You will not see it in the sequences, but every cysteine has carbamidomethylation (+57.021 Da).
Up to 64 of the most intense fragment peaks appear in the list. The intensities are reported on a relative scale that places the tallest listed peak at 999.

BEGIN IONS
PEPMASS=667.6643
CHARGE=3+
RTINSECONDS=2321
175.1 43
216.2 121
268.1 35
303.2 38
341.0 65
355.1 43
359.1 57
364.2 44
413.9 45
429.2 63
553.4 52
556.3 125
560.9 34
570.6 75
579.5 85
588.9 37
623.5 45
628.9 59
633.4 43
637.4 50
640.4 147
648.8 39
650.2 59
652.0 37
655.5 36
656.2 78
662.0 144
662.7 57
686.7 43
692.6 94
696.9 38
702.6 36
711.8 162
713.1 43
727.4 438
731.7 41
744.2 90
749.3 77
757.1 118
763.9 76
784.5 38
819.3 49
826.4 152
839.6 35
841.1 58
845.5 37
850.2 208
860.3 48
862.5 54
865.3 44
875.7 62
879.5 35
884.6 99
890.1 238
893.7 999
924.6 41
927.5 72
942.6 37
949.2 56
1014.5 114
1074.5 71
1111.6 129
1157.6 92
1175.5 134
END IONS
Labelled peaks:
- y1, 175.1
- b2, 216.2
- y6++, 364.2
- y4, 553.4
- y10++, 556.3
- b11-H2O++, 579.5
- y5, 640.4
- precursor-H2O+++, 662.0
- y6, 727.4
- y14++, 757.1
- y7, 826.4
- y15++ or b16++, 850.2
- a8, 862.5
- y16-H2O++, 884.6
- y16++, 893.7
- y8, 927.5
- y9, 1014.5
- b10, 1074.5
- y10, 1111.6
- b11-H2O, 1157.6
- b11, 1175.5
Leading candidate: SQSWSRSAPSTVSSSYKR (confident, 99%)
Matched intensity: 58% | Bonds covered: 10 of 17 | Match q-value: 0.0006

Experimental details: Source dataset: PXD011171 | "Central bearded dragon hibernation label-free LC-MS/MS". Source species: Pogona vitticeps. Peptides were generated by digestion with trypsin. Instrument of acquisition: Orbitrap Fusion Lumos. Fragment tolerance: 0.5 m/z.